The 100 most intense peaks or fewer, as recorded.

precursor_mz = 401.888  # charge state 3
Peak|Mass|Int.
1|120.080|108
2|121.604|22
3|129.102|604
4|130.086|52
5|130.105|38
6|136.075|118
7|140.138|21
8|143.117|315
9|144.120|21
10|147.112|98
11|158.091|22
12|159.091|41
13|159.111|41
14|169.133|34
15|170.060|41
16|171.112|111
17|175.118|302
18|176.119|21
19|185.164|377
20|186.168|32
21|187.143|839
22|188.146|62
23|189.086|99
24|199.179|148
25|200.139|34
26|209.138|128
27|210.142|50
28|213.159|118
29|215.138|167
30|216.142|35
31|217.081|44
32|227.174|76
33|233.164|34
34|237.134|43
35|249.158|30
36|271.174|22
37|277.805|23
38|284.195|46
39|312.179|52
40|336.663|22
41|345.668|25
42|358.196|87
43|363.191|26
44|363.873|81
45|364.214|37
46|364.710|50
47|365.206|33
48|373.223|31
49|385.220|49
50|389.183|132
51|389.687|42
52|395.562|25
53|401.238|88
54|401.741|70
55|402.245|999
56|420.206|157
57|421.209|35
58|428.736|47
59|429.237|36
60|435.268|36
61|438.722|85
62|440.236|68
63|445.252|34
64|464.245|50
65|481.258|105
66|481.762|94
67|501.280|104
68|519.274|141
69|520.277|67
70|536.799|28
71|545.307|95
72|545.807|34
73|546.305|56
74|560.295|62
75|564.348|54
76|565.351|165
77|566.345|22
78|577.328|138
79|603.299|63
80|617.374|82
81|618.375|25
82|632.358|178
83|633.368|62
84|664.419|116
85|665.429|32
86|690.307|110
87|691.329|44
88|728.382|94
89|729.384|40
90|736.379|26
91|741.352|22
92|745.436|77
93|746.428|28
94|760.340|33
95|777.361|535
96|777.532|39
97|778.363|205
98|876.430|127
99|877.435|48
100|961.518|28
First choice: TLIVSSYQHR (confident, 99%)
Theoretical neutral mass: 1202.6408 Da | Species: Caenorhabditis elegans | Observed mass: 1202.642 Da | Order not shown by the fragments: T1-L2
Peak identities: y1 at 175.118, y2 at 312.179, y3 at 440.236, y4 at 603.299, y5^2+ at 345.668, y6 at 777.361, y6^2+ at 389.183, y7 at 876.430, y7^2+ at 438.722, b2 at 215.138, y1-NH3 at 158.091, y5-H2O^2+ at 336.663, y6-NH3 at 760.340, a2 at 187.143, Imm-Y at 136.075, y1 isotope at 176.119, a2 isotope at 188.146, b2 isotope at 216.142, y6^2+ isotope at 389.687, y6 isotope at 778.363, y7 isotope at 877.435

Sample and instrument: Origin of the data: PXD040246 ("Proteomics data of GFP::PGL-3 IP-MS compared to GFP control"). The sample material stems from Caenorhabditis elegans. The sample: material: embryos; treatment: heat stress (26 °C); extract: GFP-Trap immunoprecipitation. Protease for the digest: trypsin. Setup: Orbitrap Exploris 480, HCD.